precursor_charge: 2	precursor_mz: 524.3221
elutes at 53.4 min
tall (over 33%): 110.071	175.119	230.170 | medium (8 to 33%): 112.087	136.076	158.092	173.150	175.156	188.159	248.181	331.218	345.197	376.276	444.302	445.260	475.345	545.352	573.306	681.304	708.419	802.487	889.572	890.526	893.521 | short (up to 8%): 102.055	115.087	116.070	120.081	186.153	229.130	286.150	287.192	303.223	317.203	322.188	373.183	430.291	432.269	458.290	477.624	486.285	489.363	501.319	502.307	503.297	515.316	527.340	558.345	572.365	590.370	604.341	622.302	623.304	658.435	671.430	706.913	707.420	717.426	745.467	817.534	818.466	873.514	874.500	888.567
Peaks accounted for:
m/z 230.170: cleaved tag
m/z 175.119: y1
m/z 331.218: b1
m/z 545.352: b3
m/z 158.092: y1-NH3
m/z 802.487: b6
m/z 112.087: imm R-NH3
m/z 444.302: b2
m/z 658.435: b4
m/z 303.223: a1
m/z 229.130: y2-NH3
m/z 373.183: y4-NH3
m/z 745.467: b5
m/z 286.150: y3-NH3
m/z 717.426: y7
m/z 604.341: y6
m/z 515.316: precursor-H2O++
m/z 503.297: y5
m/z 527.340: b3-H2O
Peptide call: (+229.16)-TLTISGAR
Confidence: secure
Next best: none in contention
Modifications: a TMT 6/10/11-plex tag on the N-terminus
Monoisotopic mass: 1046.6287 Da
Matched intensity: 41%
Backbone bonds with an ion: 7 of 7
Termini: one end was not made by the enzyme
Residues the ladder does not order: none

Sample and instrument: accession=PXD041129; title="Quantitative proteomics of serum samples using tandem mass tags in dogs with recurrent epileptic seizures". Source organism: Canis lupus. Sample details: material: serum. Proteins were proteolysed with trypsin. The spectra were recorded on Q Exactive.